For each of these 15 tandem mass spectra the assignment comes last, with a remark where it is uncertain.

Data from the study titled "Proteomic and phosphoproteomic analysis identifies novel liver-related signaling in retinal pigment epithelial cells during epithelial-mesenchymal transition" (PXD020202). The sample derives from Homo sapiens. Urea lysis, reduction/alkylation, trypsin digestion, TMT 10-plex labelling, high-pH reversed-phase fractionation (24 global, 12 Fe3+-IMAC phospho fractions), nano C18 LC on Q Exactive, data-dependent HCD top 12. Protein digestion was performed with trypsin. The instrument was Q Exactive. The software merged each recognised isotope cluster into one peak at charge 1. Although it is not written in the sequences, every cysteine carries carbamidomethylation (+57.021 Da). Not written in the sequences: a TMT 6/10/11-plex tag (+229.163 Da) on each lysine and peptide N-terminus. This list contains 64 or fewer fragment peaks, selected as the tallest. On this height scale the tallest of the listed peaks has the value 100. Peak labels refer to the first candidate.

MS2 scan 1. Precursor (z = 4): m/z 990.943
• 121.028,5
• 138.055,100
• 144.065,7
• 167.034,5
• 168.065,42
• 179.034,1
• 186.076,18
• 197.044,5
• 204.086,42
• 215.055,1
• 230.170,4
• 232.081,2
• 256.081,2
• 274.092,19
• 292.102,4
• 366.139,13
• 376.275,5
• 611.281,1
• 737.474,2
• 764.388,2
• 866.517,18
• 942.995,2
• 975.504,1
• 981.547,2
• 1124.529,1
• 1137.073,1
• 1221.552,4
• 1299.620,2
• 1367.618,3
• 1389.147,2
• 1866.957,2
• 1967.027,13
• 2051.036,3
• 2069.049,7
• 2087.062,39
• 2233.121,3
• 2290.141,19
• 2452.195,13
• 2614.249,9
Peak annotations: [(376.275, "y1 +K"), (737.474, "y4 +TFL"), (866.517, "y5 +E"), (981.547, "y6 +D"), (138.055, "ox HexNAc fragment"), (144.065, "ox HexNAc fragment"), (168.065, "ox HexNAc-2H2O"), (186.076, "ox HexNAc-H2O"), (204.086, "ox HexNAc"), (366.139, "ox HexHexNAc"), (2087.062, "Y1"), (2233.121, "Y1+Fuc"), (2290.141, "Y2"), (2452.195, "Y3"), (2614.249, "Y4"), (230.170, "tag ion")]
Top hit: NDRNSSDETFLK with an N-glycan of about 2077 Da, composition not settled
Assignment confidence: strong
Precursor neutral mass: 3959.743 Da

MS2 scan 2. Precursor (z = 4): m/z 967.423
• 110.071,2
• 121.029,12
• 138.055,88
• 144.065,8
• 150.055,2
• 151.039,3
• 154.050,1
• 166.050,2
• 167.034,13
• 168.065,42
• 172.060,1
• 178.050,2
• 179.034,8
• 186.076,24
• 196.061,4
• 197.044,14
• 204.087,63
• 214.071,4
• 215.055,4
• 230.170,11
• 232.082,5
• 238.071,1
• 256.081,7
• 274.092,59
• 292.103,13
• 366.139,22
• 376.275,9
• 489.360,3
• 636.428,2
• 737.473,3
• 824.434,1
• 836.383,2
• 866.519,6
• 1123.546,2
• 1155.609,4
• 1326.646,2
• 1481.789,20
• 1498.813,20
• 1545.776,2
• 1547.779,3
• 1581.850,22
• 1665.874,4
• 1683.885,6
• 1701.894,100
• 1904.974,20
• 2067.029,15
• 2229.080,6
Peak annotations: [(376.275, "y1 +K"), (489.360, "y2 +L"), (636.428, "y3 +F"), (737.473, "y4 +T"), (866.519, "y5 +E"), (1155.609, "y8 +SSD"), (1123.546, "b8"), (138.055, "ox HexNAc fragment"), (144.065, "ox HexNAc fragment"), (168.065, "ox HexNAc-2H2O"), (186.076, "ox HexNAc-H2O"), (204.087, "ox HexNAc"), (274.092, "ox NeuAc-H2O"), (292.103, "ox NeuAc"), (366.139, "ox HexHexNAc"), (1498.813, "Y0"), (1701.894, "Y1"), (1904.974, "Y2"), (2067.029, "Y3"), (2229.080, "Y4"), (230.170, "tag ion")]
Top hit: NSSDETFLK, glycosylated (about 2368 Da of glycan, composition uncertain)
Assignment confidence: strong
Precursor neutral mass: 3865.663 Da

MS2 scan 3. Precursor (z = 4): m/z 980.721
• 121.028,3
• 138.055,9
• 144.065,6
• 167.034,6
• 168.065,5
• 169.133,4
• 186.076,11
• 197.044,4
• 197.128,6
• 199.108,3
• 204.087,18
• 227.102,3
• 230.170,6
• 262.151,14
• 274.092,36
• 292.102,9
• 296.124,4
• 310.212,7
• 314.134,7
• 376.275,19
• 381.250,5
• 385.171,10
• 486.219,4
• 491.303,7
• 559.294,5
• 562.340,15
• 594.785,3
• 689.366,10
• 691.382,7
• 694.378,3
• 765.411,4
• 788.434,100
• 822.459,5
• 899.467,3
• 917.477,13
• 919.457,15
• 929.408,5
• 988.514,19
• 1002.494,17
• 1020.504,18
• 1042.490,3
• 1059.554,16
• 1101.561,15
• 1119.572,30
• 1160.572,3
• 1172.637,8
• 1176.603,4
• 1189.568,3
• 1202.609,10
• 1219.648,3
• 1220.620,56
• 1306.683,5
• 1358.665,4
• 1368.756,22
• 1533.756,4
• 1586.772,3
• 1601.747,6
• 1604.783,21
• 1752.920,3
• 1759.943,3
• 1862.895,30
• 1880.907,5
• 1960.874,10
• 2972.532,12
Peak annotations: [(376.275, "y1 +K"), (491.303, "y2 +D"), (562.340, "y3 +A"), (691.382, "y4 +E"), (788.434, "y5 +P"), (917.477, "y6 +E"), (988.514, "y7 +A"), (1059.554, "y8 +A"), (1172.637, "y9 +L"), (1368.756, "y11 +PV"), (1752.920, "y15"), (689.366, "b5"), (919.457, "b7 +TE"), (1020.504, "b8 +T"), (1119.572, "b9 +V"), (1220.620, "b10 +T"), (1533.756, "b13 +PSE"), (1604.783, "b14 +A"), (899.467, "y6-H2O"), (1002.494, "b8-H2O"), (1101.561, "b9-H2O"), (1202.609, "b10-H2O"), (1586.772, "b14-H2O"), (138.055, "ox HexNAc fragment"), (144.065, "ox HexNAc fragment"), (168.065, "ox HexNAc-2H2O"), (186.076, "ox HexNAc-H2O"), (204.087, "ox HexNAc"), (274.092, "ox NeuAc-H2O"), (292.102, "ox NeuAc"), (2972.532, "Y0"), (169.133, "int(PV-CO)"), (197.128, "int(PV)"), (199.108, "int(TP)"), (227.102, "int(EP)"), (296.124, "int(PSE-H2O)"), (310.212, "int(PVL)"), (314.134, "int(PSE)"), (381.250, "int(APVL)"), (385.171, "int(PSEA)"), (230.170, "tag ion")]
Top hit: TETGATETVTPSEAPVLAAEPEADK plus O-linked sugar of composition HexNAc1Hex1NeuAc2 (+947.323 Da), site not determined
Assignment confidence: strong
Precursor neutral mass: 3918.855 Da

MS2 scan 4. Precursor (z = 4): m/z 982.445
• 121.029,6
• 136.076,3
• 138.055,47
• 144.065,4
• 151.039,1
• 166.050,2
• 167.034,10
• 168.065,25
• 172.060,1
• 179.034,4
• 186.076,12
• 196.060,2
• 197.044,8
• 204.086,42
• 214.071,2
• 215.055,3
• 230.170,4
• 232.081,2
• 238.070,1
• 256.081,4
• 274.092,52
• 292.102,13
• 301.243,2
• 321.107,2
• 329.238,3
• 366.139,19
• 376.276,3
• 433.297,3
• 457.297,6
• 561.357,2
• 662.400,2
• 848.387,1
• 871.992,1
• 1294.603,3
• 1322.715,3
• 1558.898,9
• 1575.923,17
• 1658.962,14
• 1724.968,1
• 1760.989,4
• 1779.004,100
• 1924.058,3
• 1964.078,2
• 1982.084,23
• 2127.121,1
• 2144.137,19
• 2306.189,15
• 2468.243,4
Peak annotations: [(376.276, "y1 +K"), (433.297, "y2 +G"), (561.357, "y3 +Q"), (662.400, "y4 +T"), (329.238, "b1 +V"), (457.297, "b2 +Q"), (301.243, "a1"), (138.055, "ox HexNAc fragment"), (144.065, "ox HexNAc fragment"), (168.065, "ox HexNAc-2H2O"), (186.076, "ox HexNAc-H2O"), (204.086, "ox HexNAc"), (274.092, "ox NeuAc-H2O"), (292.102, "ox NeuAc"), (366.139, "ox HexHexNAc"), (1575.923, "Y0"), (1779.004, "Y1"), (1982.084, "Y2"), (2144.137, "Y3"), (2306.189, "Y4"), (2468.243, "Y5"), (230.170, "tag ion")]
Top hit: VQPFN[+2350.8304]VTQGK
Assignment confidence: strong
Chemical formula: C156[13C]8H266N22[15N]2O84
Calculated monoisotopic mass: 3925.7490 Da
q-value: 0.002
Source protein: Lysosome-associated membrane glycoprotein 2 (LAMP2, P13473)
Precursor neutral mass: 3925.751 Da

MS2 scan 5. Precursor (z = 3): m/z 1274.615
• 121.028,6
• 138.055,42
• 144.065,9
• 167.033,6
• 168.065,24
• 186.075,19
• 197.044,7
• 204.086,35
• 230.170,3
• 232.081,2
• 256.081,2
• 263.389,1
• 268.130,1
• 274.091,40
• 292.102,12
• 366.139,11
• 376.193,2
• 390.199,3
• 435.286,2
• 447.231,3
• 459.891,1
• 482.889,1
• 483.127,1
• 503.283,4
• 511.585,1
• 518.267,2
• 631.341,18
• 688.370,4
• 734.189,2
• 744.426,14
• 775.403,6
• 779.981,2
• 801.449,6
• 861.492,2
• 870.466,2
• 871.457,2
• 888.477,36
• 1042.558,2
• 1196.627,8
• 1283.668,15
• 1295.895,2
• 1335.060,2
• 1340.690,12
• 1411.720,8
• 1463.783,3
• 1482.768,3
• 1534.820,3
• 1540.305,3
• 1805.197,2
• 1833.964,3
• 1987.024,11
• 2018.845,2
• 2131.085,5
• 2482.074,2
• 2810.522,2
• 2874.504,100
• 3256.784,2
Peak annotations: [(376.193, "y4"), (447.231, "y5 +A"), (518.267, "y6 +A"), (688.370, "y8 +GL"), (775.403, "y9 +S"), (1283.668, "y15"), (1340.690, "y16 +G"), (1411.720, "y17 +A"), (1482.768, "y18 +A"), (1987.024, "y24"), (2131.085, "y26 +GS"), (390.199, "b1 +C"), (503.283, "b2 +L"), (631.341, "b3 +Q"), (744.426, "b4 +L"), (801.449, "b5 +G"), (888.477, "b6 +S"), (1042.558, "b8 +PG"), (1196.627, "b10 +PG"), (1463.783, "b13 +PVA"), (1534.820, "b14 +A"), (870.466, "b6-H2O"), (871.457, "b6-NH3"), (138.055, "ox HexNAc fragment"), (144.065, "ox HexNAc fragment"), (168.065, "ox HexNAc-2H2O"), (186.075, "ox HexNAc-H2O"), (204.086, "ox HexNAc"), (274.091, "ox NeuAc-H2O"), (292.102, "ox NeuAc"), (366.139, "ox HexHexNAc"), (2874.504, "Y0"), (230.170, "tag ion")]
Top hit: CLQLGSPGPGPVAAGPGPASVSGLAAGSGR and O-linked sugar of composition HexNAc1Hex1NeuAc2 (+947.323 Da), position not fixed by the fragments
Assignment confidence: strong
Precursor neutral mass: 3820.823 Da

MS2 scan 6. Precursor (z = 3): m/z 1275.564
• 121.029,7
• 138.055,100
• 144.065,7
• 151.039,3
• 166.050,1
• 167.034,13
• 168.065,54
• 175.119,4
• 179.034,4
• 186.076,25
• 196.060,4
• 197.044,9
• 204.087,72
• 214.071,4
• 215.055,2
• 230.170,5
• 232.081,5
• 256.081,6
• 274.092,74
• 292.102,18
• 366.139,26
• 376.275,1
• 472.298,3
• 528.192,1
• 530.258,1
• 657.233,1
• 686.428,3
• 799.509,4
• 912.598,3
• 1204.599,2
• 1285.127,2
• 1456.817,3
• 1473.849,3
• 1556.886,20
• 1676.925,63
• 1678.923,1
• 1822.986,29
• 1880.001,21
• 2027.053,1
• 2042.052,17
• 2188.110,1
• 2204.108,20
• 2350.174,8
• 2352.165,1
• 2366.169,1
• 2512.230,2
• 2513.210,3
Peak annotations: [(175.119, "y1 +R"), (472.298, "b2 +IE"), (686.428, "b4 +TI"), (799.509, "b5 +L"), (912.598, "b6 +L"), (138.055, "ox HexNAc fragment"), (144.065, "ox HexNAc fragment"), (168.065, "ox HexNAc-2H2O"), (186.076, "ox HexNAc-H2O"), (204.087, "ox HexNAc"), (274.092, "ox NeuAc-H2O"), (292.102, "ox NeuAc"), (366.139, "ox HexHexNAc"), (528.192, "ox Hex2HexNAc"), (657.233, "ox HexHexNAcNeuAc"), (1473.849, "Y0"), (1676.925, "Y1"), (1822.986, "Y1+Fuc"), (1880.001, "Y2"), (2042.052, "Y3"), (2204.108, "Y4"), (2366.169, "Y5"), (230.170, "tag ion")]
Top hit: IETILLN[+2350.8304]GTDR
Assignment confidence: strong
Chemical formula: C151[13C]4H259N22[15N]O86
Calculated monoisotopic mass: 3823.6705 Da
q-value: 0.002
Source protein: Prolow-density lipoprotein receptor-related protein 1 (LRP1, Q07954)
Precursor neutral mass: 3823.670 Da

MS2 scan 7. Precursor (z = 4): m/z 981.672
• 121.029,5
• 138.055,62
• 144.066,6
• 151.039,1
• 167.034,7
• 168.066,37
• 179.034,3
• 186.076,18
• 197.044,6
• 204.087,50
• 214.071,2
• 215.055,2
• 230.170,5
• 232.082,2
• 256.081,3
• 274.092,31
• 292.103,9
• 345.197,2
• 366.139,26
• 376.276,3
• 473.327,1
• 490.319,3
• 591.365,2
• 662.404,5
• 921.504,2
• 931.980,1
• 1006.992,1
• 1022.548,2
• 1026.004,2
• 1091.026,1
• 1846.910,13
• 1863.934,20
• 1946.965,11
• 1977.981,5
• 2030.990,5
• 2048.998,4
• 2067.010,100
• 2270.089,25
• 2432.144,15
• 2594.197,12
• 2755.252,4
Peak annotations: [(376.276, "y1 +K"), (490.319, "y2 +N"), (591.365, "y3 +T"), (662.404, "y4 +A"), (921.504, "y6 +CV"), (1022.548, "y7 +T"), (345.197, "b1 +D"), (138.055, "ox HexNAc fragment"), (144.066, "ox HexNAc fragment"), (168.066, "ox HexNAc-2H2O"), (186.076, "ox HexNAc-H2O"), (204.087, "ox HexNAc"), (274.092, "ox NeuAc-H2O"), (292.103, "ox NeuAc"), (366.139, "ox HexHexNAc"), (1863.934, "Y0"), (2067.010, "Y1"), (2270.089, "Y2"), (2432.144, "Y3"), (2594.197, "Y4"), (230.170, "tag ion")]
Top hit: DYGNYTCVATNK carrying about 2060 Da of N-glycan of unsettled composition
Assignment confidence: strong
Precursor neutral mass: 3922.659 Da

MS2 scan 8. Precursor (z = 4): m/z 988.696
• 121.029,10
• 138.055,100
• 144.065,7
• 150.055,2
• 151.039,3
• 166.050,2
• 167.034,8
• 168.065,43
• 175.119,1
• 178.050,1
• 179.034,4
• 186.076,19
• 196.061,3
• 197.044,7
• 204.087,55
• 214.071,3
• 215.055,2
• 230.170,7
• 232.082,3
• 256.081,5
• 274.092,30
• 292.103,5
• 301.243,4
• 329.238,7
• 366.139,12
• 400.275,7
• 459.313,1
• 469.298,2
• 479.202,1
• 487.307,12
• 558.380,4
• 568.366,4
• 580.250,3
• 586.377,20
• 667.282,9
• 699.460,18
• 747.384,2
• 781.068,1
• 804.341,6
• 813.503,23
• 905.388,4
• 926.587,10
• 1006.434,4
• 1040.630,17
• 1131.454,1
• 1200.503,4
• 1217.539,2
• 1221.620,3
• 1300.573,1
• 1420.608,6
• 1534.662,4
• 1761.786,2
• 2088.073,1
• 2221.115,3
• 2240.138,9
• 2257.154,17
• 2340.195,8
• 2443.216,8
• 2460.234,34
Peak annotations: [(175.119, "y1 +R"), (479.202, "y4 +GSC"), (580.250, "y5 +T"), (667.282, "y6 +S"), (804.341, "y7 +H"), (905.388, "y8 +T"), (1006.434, "y9 +T"), (1217.539, "y11 +PN"), (329.238, "b1 +V"), (400.275, "b2 +A"), (487.307, "b3 +S"), (586.377, "b4 +V"), (699.460, "b5 +I"), (813.503, "b6 +N"), (926.587, "b7 +I"), (1040.630, "b8 +N"), (1200.503, "y11-NH3"), (469.298, "b3-H2O"), (568.366, "b4-H2O"), (301.243, "a1"), (459.313, "a3"), (558.380, "a4"), (138.055, "ox HexNAc fragment"), (144.065, "ox HexNAc fragment"), (168.065, "ox HexNAc-2H2O"), (186.076, "ox HexNAc-H2O"), (204.087, "ox HexNAc"), (274.092, "ox NeuAc-H2O"), (292.103, "ox NeuAc"), (366.139, "ox HexHexNAc"), (2257.154, "Y0"), (2460.234, "Y1"), (230.170, "tag ion")]
Top hit: VASVININPNTTHSTGSCR with an N-glycan of about 1695 Da, composition not settled
Assignment confidence: strong
Precursor neutral mass: 3950.755 Da

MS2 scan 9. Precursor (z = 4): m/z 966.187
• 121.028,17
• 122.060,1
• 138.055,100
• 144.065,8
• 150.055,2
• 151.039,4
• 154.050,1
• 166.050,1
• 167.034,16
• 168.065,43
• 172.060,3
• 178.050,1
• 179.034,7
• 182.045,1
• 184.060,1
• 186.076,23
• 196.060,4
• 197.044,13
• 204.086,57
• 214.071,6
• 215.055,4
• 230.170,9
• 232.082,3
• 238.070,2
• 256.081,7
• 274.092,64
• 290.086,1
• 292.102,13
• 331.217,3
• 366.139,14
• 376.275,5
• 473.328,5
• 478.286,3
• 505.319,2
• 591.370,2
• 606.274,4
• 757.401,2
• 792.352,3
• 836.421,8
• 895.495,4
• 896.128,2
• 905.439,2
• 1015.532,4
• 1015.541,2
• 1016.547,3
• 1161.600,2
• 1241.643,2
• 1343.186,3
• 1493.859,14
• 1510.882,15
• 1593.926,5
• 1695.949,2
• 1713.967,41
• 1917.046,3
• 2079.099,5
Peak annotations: [(376.275, "y1 +K"), (505.319, "y2 +E"), (331.217, "b1 +T"), (478.286, "b2 +F"), (591.370, "b3 +L"), (138.055, "ox HexNAc fragment"), (144.065, "ox HexNAc fragment"), (168.065, "ox HexNAc-2H2O"), (186.076, "ox HexNAc-H2O"), (204.086, "ox HexNAc"), (274.092, "ox NeuAc-H2O"), (292.102, "ox NeuAc"), (366.139, "ox HexHexNAc"), (1510.882, "Y0"), (1713.967, "Y1"), (1917.046, "Y2"), (2079.099, "Y3"), (230.170, "tag ion")]
Top hit: TFLNTTVEK plus an N-glycan near 2351 Da; its composition is open
Assignment confidence: strong
Precursor neutral mass: 3860.719 Da

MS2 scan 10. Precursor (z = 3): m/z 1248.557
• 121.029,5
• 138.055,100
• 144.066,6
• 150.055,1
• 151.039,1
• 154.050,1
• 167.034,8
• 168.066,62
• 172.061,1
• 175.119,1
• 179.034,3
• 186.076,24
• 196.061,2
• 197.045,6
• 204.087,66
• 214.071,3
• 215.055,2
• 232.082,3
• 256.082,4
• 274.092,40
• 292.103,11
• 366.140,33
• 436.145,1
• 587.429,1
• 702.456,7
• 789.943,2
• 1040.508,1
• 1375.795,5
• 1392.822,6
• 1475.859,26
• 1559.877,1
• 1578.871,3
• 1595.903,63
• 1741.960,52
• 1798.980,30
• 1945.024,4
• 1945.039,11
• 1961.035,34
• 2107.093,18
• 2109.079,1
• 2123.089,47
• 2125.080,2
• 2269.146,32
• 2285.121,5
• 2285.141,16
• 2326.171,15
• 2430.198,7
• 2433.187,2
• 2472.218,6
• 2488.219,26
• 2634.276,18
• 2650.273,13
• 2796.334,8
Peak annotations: [(175.119, "y1 +R"), (587.429, "b1 +K"), (702.456, "b2 +D"), (138.055, "ox HexNAc fragment"), (144.066, "ox HexNAc fragment"), (168.066, "ox HexNAc-2H2O"), (186.076, "ox HexNAc-H2O"), (204.087, "ox HexNAc"), (274.092, "ox NeuAc-H2O"), (292.103, "ox NeuAc"), (366.140, "ox HexHexNAc"), (1392.822, "Y0"), (1595.903, "Y1"), (1741.960, "Y1+Fuc"), (1798.980, "Y2"), (1945.039, "Y2+Fuc"), (1961.035, "Y3"), (2123.089, "Y4"), (2285.141, "Y5")]
Top hit: KDN[+2350.8304]TTVTR
Assignment confidence: strong
Chemical formula: C143[13C]8H253N21[15N]2O84
Calculated monoisotopic mass: 3742.6442 Da
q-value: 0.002
Source protein: Lysosome-associated membrane glycoprotein 1 (LAMP1, P11279)
Precursor neutral mass: 3742.649 Da

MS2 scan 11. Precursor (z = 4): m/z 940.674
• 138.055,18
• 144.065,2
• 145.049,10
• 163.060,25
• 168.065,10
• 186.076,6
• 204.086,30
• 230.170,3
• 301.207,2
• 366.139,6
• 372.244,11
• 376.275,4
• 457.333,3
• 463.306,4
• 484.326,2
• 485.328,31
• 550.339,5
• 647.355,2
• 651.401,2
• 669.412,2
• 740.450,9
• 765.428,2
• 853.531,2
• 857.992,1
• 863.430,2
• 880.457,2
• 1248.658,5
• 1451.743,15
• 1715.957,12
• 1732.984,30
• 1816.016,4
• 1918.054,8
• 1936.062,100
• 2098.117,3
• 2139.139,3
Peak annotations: [(376.275, "y1 +K"), (463.306, "y2 +S"), (550.339, "y3 +S"), (765.428, "y5 +TN"), (880.457, "y6 +D"), (1248.658, "y10"), (301.207, "b1 +A"), (372.244, "b2 +A"), (485.328, "b3 +I"), (669.412, "b5 +PS"), (740.450, "b6 +A"), (853.531, "b7 +L"), (647.355, "y4-NH3"), (863.430, "y6-NH3"), (651.401, "b5-H2O"), (457.333, "a3"), (138.055, "ox HexNAc fragment"), (144.065, "ox HexNAc fragment"), (168.065, "ox HexNAc-2H2O"), (186.076, "ox HexNAc-H2O"), (204.086, "ox HexNAc"), (366.139, "ox HexHexNAc"), (1732.984, "Y0"), (1936.062, "Y1"), (2139.139, "Y2"), (230.170, "tag ion")]
Top hit: AAIPSALDTN[+2026.6870]SSK
Assignment confidence: strong
Chemical formula: C145[13C]8H257N19[15N]2O85
Calculated monoisotopic mass: 3758.6642 Da
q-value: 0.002
Source protein: Galectin-3-binding protein (LGALS3BP, Q08380)
Precursor neutral mass: 3758.667 Da

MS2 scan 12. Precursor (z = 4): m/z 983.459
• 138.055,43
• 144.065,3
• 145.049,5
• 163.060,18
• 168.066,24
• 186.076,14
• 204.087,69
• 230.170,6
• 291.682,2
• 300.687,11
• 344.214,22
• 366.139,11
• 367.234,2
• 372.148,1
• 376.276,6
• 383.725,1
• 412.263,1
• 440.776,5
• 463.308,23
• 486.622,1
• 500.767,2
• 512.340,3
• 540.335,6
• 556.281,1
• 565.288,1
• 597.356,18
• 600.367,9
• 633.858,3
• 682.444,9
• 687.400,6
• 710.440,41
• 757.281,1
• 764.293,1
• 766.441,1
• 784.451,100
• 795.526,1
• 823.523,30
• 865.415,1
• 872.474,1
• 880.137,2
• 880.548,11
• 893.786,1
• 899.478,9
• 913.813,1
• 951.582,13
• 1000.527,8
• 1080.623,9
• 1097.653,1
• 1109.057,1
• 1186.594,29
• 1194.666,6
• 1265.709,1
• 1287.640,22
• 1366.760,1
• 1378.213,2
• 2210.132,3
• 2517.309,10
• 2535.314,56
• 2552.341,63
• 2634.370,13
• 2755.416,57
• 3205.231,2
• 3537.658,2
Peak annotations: [(376.276, "y1 +K"), (463.308, "y2 +S"), (600.367, "y3 +H"), (300.687, "y3++"), (687.400, "y4 +S"), (784.451, "y5 +P"), (899.478, "y6 +D"), (1000.527, "y7 +T"), (500.767, "y7++"), (565.288, "y8++ +E"), (1186.594, "y9 +G"), (1287.640, "y10 +T"), (865.415, "y15++"), (344.214, "b1 +N"), (540.335, "b3 +PV"), (597.356, "b4 +G"), (710.440, "b5 +L"), (823.523, "b6 +I"), (880.548, "b7 +G"), (951.582, "b8 +A"), (1080.623, "b9 +E"), (1194.666, "b10 +N"), (1265.709, "b11 +A"), (1366.760, "b12 +T"), (291.682, "y3-H2O++"), (766.441, "y5-H2O"), (383.725, "y5-H2O++"), (556.281, "y8-H2O++"), (512.340, "a3"), (682.444, "a5"), (795.526, "a6"), (138.055, "ox HexNAc fragment"), (144.065, "ox HexNAc fragment"), (168.066, "ox HexNAc-2H2O"), (186.076, "ox HexNAc-H2O"), (204.087, "ox HexNAc"), (366.139, "ox HexHexNAc"), (1378.213, "Y1++"), (2552.341, "Y0"), (2755.416, "Y1"), (367.234, "int(PVGL)"), (230.170, "tag ion")]
Top hit: NPVGLIGAEN[+1378.4757]ATGETDPSHSK
Assignment confidence: strong
Chemical formula: C155[13C]8H266N30[15N]2O78
Calculated monoisotopic mass: 3929.8041 Da
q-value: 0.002
Source protein: Biotinidase (BTD, P43251)
Precursor neutral mass: 3929.807 Da

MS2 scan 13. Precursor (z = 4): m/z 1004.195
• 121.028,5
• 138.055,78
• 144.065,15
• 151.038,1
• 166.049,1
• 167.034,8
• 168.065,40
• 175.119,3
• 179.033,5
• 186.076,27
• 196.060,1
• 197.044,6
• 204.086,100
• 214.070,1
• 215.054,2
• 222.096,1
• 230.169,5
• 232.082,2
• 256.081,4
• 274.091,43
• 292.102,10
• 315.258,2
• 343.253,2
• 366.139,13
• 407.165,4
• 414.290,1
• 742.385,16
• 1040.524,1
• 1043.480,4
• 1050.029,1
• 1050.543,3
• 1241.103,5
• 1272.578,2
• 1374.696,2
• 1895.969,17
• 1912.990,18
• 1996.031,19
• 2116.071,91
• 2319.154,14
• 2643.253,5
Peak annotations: [(175.119, "y1 +R"), (742.385, "y5"), (1043.480, "y8 +GED"), (1272.578, "y10 +TQ"), (343.253, "b1 +L"), (414.290, "b2 +A"), (315.258, "a1"), (138.055, "ox HexNAc fragment"), (144.065, "ox HexNAc fragment"), (168.065, "ox HexNAc-2H2O"), (186.076, "ox HexNAc-H2O"), (204.086, "ox HexNAc"), (274.091, "ox NeuAc-H2O"), (292.102, "ox NeuAc"), (366.139, "ox HexHexNAc"), (1241.103, "Y3++"), (1912.990, "Y0"), (2116.071, "Y1"), (2319.154, "Y2"), (2643.253, "Y4"), (230.169, "tag ion")]
Top hit: LANLTQGEDQYYLR plus an N-glycan near 2101 Da; its composition is open
Assignment confidence: strong
Precursor neutral mass: 4012.751 Da

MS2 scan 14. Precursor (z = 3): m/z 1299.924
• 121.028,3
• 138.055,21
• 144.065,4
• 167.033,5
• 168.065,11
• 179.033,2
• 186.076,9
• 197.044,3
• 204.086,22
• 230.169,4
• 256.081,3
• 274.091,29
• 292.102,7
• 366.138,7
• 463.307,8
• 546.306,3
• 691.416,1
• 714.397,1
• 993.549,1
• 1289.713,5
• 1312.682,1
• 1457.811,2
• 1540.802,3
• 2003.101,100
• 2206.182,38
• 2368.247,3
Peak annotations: no assignments
Top hit: no reliable match
Precursor neutral mass: 3896.750 Da

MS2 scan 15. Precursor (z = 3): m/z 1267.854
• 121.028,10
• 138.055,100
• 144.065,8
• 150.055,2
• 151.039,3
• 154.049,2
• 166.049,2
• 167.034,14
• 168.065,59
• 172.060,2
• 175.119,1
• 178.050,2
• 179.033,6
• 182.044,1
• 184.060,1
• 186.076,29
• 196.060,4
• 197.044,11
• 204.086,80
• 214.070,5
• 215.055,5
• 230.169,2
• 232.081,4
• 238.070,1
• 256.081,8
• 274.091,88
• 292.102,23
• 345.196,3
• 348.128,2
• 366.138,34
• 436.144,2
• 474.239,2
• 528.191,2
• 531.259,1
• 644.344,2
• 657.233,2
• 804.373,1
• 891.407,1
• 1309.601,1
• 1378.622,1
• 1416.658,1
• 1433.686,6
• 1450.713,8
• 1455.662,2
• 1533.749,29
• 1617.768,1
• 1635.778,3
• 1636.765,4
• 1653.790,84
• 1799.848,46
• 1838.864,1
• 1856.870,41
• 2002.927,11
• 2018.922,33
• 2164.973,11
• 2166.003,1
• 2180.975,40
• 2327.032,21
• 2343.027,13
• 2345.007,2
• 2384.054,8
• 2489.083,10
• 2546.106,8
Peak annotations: [(175.119, "y1 +R"), (345.196, "b1 +D"), (474.239, "b2 +E"), (531.259, "b3 +G"), (644.344, "b4 +L"), (804.373, "b5 +C"), (891.407, "b6 +S"), (138.055, "ox HexNAc fragment"), (144.065, "ox HexNAc fragment"), (168.065, "ox HexNAc-2H2O"), (186.076, "ox HexNAc-H2O"), (204.086, "ox HexNAc"), (274.091, "ox NeuAc-H2O"), (292.102, "ox NeuAc"), (366.138, "ox HexHexNAc"), (528.191, "ox Hex2HexNAc"), (657.233, "ox HexHexNAcNeuAc"), (1450.713, "Y0"), (1653.790, "Y1"), (1799.848, "Y1+Fuc"), (1856.870, "Y2"), (2002.927, "Y2+Fuc"), (2018.922, "Y3"), (2180.975, "Y4"), (2343.027, "Y5"), (230.169, "tag ion")]
Top hit: DEGLCSAN[+2350.8304]VTR
Assignment confidence: strong
Chemical formula: C145[13C]4H246N23[15N]O87S
Calculated monoisotopic mass: 3800.5388 Da
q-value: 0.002
Source protein: Tissue factor pathway inhibitor 2 (TFPI2, P48307)
Precursor neutral mass: 3800.540 Da